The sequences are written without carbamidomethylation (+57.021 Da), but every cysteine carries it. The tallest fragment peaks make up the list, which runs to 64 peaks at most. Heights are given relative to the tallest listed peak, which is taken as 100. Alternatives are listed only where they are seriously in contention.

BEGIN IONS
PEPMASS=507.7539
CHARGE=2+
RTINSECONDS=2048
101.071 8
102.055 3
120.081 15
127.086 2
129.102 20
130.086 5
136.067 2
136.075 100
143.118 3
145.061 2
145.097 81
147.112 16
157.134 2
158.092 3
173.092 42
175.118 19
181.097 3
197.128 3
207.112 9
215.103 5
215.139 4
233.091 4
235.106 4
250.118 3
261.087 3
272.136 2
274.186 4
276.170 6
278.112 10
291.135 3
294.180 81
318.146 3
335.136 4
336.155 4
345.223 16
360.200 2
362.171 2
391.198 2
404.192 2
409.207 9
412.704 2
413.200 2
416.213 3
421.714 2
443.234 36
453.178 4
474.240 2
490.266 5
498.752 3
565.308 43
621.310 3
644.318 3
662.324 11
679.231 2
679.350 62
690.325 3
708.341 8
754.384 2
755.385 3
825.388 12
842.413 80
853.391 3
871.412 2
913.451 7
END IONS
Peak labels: y1 at 175.12, y2 at 274.19, y3 at 345.22, y5 at 565.31, y6 at 679.35, y7 at 842.41, y7++ at 421.71, y8 at 913.45, b2 at 173.09, b3 at 336.16, y1-NH3 at 158.09, y6-NH3 at 662.32, y7-NH3 at 825.39, y7-NH3++ at 413.20, b3-H2O at 318.15, a2 at 145.10, precursor-H2O++ at 498.75, int AY-CO at 207.11, int AY at 235.11, int YN-CO at 250.12, int YN at 278.11, int YNG at 335.14, int GYAV at 391.20, Y immonium at 136.08
Proposed peptides: {"TAYNGYAVR": "high"}
PTMs: none
Formula: C45H67N13O14
Calculated monoisotopic mass: 1013.4930 Da
Precursor error: +0.2 ppm
Explained intensity: 65%
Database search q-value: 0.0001
From protein: Peroxin-7 (MARPO_0030s0014, A0A2R6X829)
Protein positions: 6-14
Protein's organism: Marchantia polymorpha

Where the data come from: The sample analysed here came from Marchantia polymorpha. Sample details: run type: fraction series; material: thallus with rhizoids; pooled conditions: Tak-1, Tak-2, Mpfer-1, Mpmri-1; extract: strong cation exchange fractionation; fraction: SCX fraction 7. The protease here was trypsin. Which instrument and fragmentation? Q Exactive Plus and HCD.